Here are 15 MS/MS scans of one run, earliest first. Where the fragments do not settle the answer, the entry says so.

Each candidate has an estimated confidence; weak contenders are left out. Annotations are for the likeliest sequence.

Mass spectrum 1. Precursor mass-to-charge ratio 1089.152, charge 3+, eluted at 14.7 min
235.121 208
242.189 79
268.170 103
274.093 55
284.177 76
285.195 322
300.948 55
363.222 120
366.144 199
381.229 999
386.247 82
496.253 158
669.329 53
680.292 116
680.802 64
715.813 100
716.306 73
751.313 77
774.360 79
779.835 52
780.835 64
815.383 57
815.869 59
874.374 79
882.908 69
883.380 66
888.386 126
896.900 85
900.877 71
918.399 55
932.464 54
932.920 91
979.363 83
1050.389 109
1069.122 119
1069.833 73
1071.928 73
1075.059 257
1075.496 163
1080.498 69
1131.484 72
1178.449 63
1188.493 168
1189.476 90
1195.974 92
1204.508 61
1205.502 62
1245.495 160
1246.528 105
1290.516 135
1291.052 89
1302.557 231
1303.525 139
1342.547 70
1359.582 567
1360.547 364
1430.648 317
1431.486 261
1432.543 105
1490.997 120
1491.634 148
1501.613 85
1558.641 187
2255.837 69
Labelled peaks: {"y3+": 381.229, "y14+": 1359.582, "b2+": 285.195, "y13+": 1302.557, "internal-PH": 235.121, "y17+": 1558.641, "y11+": 1188.493, "y12+": 1245.495, "y4+": 496.253, "b35++": 1491.634, "y31++": 1290.516, "y7+": 888.386, "y14++": 680.292, "b31++": 1246.528, "b2-NH3+": 268.170, "y15++": 715.813, "y29-NH3++": 1195.974, "y16+": 1501.613, "b3+": 386.247, "b21-NH3++": 874.374, "y16++": 751.313, "y2+": 284.177, "y27++": 1071.928, "y10+": 1131.484, "y21++": 900.877, "y14-NH3+": 1342.547, "y29++": 1204.508, "b22++": 918.399, "b6-NH3+": 669.329, "y17++": 779.835}
Leading candidate: LK[Carbamyl]TDNAGDQHGGGGGGGGGAGAAGGGGGGENYDDPHK (good)

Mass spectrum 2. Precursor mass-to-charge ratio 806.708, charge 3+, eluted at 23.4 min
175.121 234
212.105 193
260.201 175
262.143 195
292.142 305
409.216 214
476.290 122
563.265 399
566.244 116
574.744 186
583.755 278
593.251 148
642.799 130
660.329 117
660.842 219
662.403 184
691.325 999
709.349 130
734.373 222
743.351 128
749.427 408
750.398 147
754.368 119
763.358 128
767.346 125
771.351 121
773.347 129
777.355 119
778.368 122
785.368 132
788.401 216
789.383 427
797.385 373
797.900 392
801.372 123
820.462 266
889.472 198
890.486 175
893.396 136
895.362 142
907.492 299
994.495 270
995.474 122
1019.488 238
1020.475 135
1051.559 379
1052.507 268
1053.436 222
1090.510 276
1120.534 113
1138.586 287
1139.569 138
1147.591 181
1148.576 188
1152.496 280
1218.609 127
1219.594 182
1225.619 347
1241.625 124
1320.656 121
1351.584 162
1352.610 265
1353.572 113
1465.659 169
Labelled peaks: {"y9+": 789.383, "y16+": 1352.610, "y1+": 175.121}
Leading candidate: NAKSSGNSSSSGSGSGSTSAGSSSPGAR selected as M+2 (tentative) or VKHLDGEEDGSSDQSQASGTTGGR (speculative)

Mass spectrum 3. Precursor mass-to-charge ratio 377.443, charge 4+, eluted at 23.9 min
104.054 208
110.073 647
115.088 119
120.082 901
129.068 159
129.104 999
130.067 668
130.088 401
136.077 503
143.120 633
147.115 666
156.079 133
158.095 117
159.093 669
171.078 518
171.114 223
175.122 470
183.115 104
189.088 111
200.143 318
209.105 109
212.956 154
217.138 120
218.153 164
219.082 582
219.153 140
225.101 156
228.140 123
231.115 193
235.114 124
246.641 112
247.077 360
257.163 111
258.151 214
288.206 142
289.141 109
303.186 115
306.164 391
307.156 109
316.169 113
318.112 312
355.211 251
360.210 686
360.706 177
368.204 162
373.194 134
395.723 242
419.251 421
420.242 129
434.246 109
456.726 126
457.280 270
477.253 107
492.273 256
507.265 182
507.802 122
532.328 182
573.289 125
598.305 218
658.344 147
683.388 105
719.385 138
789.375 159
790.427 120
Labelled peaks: {"y1-H2O+": 129.104, "y7++": 360.210, "imm(W)": 159.093, "y1+": 147.115, "imm(H)": 110.073, "a2+": 219.082, "y1-NH3+": 130.088, "b2+": 247.077, "y2-H2O+": 200.143, "b3+": 318.112, "y4+": 492.273, "y3+": 355.211, "y8++": 395.723, "imm(M)": 104.054, "y2+": 218.153, "y7+": 719.385, "y8+": 790.427, "y5++": 303.186, "y4++": 246.641}
Leading candidate: DMAVNWAGGLHHAK (firm)

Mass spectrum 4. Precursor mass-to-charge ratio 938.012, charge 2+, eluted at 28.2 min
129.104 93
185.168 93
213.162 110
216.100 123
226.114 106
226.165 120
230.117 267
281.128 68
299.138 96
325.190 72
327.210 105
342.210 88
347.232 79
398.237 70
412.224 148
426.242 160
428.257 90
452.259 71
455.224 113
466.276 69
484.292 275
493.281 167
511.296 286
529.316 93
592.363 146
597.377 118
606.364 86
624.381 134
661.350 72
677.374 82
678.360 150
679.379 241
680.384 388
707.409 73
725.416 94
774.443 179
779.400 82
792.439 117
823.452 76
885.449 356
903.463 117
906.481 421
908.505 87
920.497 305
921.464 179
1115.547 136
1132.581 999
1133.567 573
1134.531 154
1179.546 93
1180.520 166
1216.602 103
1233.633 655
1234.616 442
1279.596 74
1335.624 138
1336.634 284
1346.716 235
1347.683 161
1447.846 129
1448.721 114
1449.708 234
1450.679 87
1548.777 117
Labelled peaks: {"y10+": 1132.581, "y11+": 1233.633, "y8+": 906.481, "y6+": 680.384, "b5-H2O+": 511.296, "y2+": 230.117, "y12+": 1346.716, "internal-PEPEPK": 678.360, "y10-NH3+": 1115.547, "b6-H2O+": 624.381, "b2+": 213.162, "b3+": 327.210, "y11-NH3+": 1216.602, "a2+": 185.168, "b4+": 428.257, "internal-PEPKPQ": 677.374, "b15++": 823.452, "internal-PEPK": 452.259}
Leading candidate: LVNTTITPEPEPKPQPN (firm)

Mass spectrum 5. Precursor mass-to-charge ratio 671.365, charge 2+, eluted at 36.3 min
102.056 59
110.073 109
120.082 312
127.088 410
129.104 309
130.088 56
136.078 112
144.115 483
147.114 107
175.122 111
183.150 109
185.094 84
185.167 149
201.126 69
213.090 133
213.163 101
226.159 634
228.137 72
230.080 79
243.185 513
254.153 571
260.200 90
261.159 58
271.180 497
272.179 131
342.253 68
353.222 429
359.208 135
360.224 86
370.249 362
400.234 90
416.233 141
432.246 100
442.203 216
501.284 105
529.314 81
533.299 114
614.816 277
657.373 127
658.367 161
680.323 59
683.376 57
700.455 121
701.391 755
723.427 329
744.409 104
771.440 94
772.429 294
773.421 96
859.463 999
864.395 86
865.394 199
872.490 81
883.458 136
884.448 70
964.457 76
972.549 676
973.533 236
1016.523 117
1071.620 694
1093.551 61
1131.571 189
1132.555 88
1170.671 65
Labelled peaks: {"y12++": 614.816, "y11+": 1131.571, "y6+": 658.367, "y4+": 416.233, "y3+": 359.208, "y1+": 175.122, "a2+": 183.150, "y7+": 771.440, "y5+": 529.314, "y8+": 872.490, "imm(E)": 102.056}
Leading candidate: LPDGSTIEIGPSR (good)

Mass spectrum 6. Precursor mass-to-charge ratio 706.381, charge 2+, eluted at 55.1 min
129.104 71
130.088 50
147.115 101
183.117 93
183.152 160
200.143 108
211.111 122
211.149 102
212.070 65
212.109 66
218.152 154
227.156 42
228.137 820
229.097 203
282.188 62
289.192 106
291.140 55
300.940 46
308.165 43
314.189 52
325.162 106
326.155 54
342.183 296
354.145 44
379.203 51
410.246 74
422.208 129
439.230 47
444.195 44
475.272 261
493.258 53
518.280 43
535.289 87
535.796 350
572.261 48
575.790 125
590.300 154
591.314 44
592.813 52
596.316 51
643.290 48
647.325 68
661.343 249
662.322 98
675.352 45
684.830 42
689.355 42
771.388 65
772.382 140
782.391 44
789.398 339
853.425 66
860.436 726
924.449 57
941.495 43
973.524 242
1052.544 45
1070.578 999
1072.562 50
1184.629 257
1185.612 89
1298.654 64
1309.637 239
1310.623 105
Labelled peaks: {"y10+": 1070.578, "b2+": 228.137, "y8+": 860.436, "y10++": 535.796, "y7+": 789.398, "b3+": 342.183, "y4+": 475.272, "y11+": 1184.629, "y6+": 661.343, "y9+": 973.524, "internal-NN": 229.097, "internal-PL-CO": 183.152, "y2+": 218.152, "y5+": 590.300, "y7-NH3+": 772.382, "b4-NH3+": 422.208, "b2-NH3+": 211.111, "a2+": 200.143, "y3+": 289.192, "internal-PL": 211.149, "y1+": 147.115, "b5-NH3+": 535.289, "internal-PLAQ": 410.246, "y1-H2O+": 129.104, "y7-H2O+": 771.388, "y12+": 1298.654, "a3+": 314.189, "y11++": 592.813, "internal-PLAQAD": 596.316, "y1-NH3+": 130.088, "b4+": 439.230, "internal-ADWA": 444.195}
Leading candidate: INNPLAQADWAAK (firm)

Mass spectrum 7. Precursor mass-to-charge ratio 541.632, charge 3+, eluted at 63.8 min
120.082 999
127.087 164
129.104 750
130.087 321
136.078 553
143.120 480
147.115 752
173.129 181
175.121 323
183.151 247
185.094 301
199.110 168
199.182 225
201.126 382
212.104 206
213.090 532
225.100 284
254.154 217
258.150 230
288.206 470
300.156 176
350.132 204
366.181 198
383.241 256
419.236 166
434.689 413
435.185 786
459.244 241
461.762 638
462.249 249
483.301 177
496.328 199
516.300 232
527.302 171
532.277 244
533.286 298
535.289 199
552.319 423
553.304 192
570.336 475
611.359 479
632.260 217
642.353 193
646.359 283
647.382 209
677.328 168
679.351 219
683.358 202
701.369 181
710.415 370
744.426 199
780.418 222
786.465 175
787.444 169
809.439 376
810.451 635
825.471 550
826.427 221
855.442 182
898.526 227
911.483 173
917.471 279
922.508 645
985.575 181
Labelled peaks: {"y1+": 147.115, "y1-H2O+": 129.104, "y8+": 922.508, "y8++": 461.762, "y5+": 611.359, "b5+": 570.336, "b5-H2O+": 552.319, "y6+": 710.415, "y1-NH3+": 130.087, "y3+": 383.241, "b7-H2O+": 780.418, "b6-H2O+": 683.358, "y4+": 496.328, "internal-DLH": 366.181, "b5-NH3+": 553.304, "b6+": 701.369, "b4+": 483.301, "internal-PDVDLH": 677.328}
Leading candidate: [Carbamyl]-TPKISMPDVDLHVK (tentative)

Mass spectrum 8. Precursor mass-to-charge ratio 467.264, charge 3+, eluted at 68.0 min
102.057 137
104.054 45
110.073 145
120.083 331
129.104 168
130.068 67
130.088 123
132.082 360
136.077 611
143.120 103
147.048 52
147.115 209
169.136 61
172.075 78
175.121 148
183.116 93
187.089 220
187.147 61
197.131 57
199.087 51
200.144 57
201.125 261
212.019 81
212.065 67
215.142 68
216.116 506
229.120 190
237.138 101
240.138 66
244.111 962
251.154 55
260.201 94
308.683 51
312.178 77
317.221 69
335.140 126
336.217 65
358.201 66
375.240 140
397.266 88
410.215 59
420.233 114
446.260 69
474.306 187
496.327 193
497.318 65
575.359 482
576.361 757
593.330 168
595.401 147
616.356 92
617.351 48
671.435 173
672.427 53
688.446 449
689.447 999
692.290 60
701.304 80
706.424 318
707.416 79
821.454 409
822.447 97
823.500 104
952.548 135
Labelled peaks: {"imm(Y)": 136.077, "y1+": 147.115, "y4+": 496.327, "y1-H2O+": 129.104, "y5+": 595.401, "imm(H)": 110.073, "imm(E)": 102.057, "y8+": 952.548, "b3+": 335.140, "y1-NH3+": 130.088, "y7+": 823.500, "y2+": 260.201, "y3+": 397.266, "b6+": 692.290}
Leading candidate: YGNIEDLVVHIK (good)

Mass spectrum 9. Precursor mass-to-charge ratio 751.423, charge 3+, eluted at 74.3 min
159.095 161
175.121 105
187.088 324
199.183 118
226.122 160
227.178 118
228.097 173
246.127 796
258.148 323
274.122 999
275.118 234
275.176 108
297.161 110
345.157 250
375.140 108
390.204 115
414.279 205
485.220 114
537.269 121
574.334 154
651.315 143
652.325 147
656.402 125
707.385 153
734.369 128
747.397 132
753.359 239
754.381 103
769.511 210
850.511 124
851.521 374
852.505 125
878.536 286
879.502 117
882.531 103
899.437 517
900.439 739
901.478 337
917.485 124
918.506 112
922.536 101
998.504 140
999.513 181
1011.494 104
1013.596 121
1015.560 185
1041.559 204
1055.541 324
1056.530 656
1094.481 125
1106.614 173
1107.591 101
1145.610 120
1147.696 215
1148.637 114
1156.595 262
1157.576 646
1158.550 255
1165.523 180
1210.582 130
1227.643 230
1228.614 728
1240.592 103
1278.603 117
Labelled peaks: {"b3+": 258.148, "y18++": 1041.559, "y6+": 656.402, "b9+": 1011.494}
Leading candidate: GISNFNHLQVEMILNKPGLK (speculative)

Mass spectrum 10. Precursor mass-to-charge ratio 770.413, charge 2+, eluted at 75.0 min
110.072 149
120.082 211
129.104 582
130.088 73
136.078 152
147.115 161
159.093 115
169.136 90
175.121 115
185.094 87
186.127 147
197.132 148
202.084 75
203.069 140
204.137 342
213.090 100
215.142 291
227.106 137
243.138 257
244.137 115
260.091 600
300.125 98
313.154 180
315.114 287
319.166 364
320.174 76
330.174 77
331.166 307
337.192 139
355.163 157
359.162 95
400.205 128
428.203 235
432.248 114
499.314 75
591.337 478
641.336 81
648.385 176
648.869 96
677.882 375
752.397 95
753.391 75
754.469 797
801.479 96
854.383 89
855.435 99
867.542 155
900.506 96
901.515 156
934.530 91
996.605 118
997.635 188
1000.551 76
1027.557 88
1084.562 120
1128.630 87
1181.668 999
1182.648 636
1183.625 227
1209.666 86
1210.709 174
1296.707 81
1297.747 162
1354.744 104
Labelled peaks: {"y12+": 1181.668, "y8+": 754.469, "b3+": 260.091, "y12++": 591.337, "a4+": 331.166, "internal-PGC[Carbamidomethyl]": 315.114, "internal-PGC[Carbamidomethyl]L": 428.203, "y9+": 867.542, "b2+": 203.069, "y1+": 175.121, "b4+": 359.162}
Leading candidate: SDGVPGC[Carbamidomethyl]LPVLAAAGR (good)

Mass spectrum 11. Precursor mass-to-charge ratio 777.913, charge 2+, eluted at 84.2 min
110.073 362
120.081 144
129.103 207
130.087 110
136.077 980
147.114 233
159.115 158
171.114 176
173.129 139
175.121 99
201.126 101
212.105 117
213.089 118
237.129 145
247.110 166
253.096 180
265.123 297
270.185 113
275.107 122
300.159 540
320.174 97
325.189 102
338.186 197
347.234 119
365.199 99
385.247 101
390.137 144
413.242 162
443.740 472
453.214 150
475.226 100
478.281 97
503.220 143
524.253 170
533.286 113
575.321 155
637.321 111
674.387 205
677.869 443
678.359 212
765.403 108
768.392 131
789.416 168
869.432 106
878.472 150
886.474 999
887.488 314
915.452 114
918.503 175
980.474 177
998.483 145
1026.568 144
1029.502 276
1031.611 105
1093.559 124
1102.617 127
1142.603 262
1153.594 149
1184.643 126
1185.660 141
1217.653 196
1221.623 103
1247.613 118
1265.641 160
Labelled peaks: {"a2+": 159.115, "y7+": 878.472, "y9+": 1153.594, "imm(F)": 120.081, "y6+": 765.403, "y1+": 175.121}
Leading candidate: SVSGAFQINTFDLR (tentative) or PPITGGWGAAVC[Carbamidomethyl]RGR (speculative)

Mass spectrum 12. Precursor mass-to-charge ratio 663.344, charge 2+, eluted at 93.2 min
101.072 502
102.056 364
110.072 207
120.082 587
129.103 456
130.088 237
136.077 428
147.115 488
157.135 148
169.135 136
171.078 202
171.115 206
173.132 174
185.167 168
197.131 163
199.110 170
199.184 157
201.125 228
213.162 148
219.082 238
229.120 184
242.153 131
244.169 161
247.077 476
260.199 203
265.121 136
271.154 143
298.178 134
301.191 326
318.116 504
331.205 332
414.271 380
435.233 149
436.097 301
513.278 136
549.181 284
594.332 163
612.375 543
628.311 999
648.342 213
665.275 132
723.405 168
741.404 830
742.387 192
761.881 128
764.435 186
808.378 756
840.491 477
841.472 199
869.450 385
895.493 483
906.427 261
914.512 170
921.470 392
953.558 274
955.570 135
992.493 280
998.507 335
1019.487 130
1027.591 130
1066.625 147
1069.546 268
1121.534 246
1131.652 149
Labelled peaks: {"imm(F)": 120.082, "b3+": 318.116, "y1+": 147.115, "b2+": 247.077, "y1-H2O+": 129.103, "a2+": 219.082, "y1-NH3+": 130.088, "y7+": 764.435, "y5+": 594.332}
Leading candidate: DMAIMAVNSFVK (good)

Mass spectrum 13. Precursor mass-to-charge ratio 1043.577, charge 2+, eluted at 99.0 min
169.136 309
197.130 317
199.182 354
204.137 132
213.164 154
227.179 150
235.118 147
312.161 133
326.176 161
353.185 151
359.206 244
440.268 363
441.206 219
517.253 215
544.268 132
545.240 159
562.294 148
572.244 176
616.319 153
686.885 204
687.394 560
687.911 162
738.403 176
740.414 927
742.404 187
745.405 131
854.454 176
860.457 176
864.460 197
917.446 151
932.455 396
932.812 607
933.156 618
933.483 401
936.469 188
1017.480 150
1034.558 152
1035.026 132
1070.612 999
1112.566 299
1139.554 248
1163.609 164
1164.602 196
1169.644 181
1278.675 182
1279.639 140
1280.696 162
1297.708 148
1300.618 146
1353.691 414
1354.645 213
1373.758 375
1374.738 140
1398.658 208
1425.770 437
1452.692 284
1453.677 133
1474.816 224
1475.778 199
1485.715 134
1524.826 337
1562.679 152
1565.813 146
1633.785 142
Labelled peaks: {"y11+": 1070.612, "y15+": 1425.770, "b17+": 1524.826, "y12+": 1169.644, "y9+": 860.457, "y13-NH3+": 1280.696, "b6-NH3+": 545.240, "precursor-H2O++": 1034.558, "b10+": 917.446, "y13+": 1297.708, "y5+": 562.294, "precursor-NH3++": 1035.026}
Leading candidate: YGGNGIVGAQVPLGAGIALAC[Carbamidomethyl]K (tentative)

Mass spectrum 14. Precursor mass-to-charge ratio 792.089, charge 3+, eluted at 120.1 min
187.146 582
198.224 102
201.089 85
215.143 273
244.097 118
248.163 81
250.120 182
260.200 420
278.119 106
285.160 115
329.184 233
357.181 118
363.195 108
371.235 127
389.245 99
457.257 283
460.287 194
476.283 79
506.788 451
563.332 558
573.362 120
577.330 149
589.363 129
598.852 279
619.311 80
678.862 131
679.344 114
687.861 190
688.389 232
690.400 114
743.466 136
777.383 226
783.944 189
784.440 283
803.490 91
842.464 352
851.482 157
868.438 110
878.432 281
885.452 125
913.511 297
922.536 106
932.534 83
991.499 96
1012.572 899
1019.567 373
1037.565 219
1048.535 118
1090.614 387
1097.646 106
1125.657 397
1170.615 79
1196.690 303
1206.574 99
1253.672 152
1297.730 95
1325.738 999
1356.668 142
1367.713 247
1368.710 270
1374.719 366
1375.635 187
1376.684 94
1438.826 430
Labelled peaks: no assignments
Leading candidate: no reliable match

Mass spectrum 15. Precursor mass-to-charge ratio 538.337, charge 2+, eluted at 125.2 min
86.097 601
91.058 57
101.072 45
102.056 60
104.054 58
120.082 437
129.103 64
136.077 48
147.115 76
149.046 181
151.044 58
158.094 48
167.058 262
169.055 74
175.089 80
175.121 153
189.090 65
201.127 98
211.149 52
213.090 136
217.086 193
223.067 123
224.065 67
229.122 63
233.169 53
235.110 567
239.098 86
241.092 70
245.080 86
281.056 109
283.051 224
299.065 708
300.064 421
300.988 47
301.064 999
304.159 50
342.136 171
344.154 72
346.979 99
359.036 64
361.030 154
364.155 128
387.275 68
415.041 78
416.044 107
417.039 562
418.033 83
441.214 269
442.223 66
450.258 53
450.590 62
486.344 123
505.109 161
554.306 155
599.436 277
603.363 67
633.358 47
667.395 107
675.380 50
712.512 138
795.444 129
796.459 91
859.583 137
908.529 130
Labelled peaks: {"imm(L/I)": 86.097, "imm(F)": 120.082, "y5+": 599.436, "b2+": 217.086, "y1+": 175.121, "y6+": 712.512, "y7+": 859.583, "b3+": 364.155, "y4+": 486.344, "y3+": 387.275, "a2+": 189.090, "y1-NH3+": 158.094}
Leading candidate: TDFLLVVLR (fair)

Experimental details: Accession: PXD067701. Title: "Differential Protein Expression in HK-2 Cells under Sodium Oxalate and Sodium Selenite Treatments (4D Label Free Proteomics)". The analysed material came from Homo sapiens. Experimental condition: strain: HK-2; material: cells; treatment: sodium oxalate. Digestion protease: trypsin. Spectra from Q Exactive, fragmentation method HCD.